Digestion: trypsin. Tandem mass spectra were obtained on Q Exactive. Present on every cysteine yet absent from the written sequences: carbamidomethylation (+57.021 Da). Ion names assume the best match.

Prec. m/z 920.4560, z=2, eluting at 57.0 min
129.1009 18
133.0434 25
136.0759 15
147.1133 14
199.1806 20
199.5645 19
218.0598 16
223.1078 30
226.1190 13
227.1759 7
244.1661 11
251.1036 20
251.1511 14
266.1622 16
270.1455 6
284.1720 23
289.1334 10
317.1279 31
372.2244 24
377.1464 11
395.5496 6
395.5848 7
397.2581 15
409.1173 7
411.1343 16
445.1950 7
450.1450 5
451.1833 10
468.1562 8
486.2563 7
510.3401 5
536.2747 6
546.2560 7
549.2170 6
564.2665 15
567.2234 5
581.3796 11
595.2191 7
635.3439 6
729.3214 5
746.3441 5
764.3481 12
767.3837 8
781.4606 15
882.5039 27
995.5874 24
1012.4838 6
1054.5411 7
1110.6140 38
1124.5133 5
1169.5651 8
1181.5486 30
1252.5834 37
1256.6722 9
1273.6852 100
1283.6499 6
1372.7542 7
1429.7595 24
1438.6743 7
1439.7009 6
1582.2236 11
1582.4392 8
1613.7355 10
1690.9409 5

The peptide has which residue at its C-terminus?
Lysine, symbol K.

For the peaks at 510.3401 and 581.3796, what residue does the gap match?
A difference of 71.0395 is observed; it matches alanine (A), residue mass 71.0371.

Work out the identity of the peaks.
y1-H2O = 129.1009, imm. C(cam) = 133.0434, imm. Y = 136.0759, y1 = 147.1133, int II-CO = 199.1806, int CG = 218.0598, a2 = 223.1078, int II = 227.1759, b2 = 251.1036, int IH = 251.1511, y2-H2O = 266.1622, y2 = 284.1720, int CGV = 317.1279, y3 = 397.2581, b3 = 411.1343, b4-H2O = 450.1450, b4 = 468.1562, y4 = 510.3401, b5-H2O = 549.2170, b5 = 567.2234, y5 = 581.3796, y7 = 781.4606, y8 = 882.5039, y9 = 995.5874, y10 = 1110.6140, y11-NH3 = 1256.6722, y11 = 1273.6852, y12 = 1372.7542, y13 = 1429.7595

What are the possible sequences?
SYCGVYDLTAEAIIHK (prob. 99%)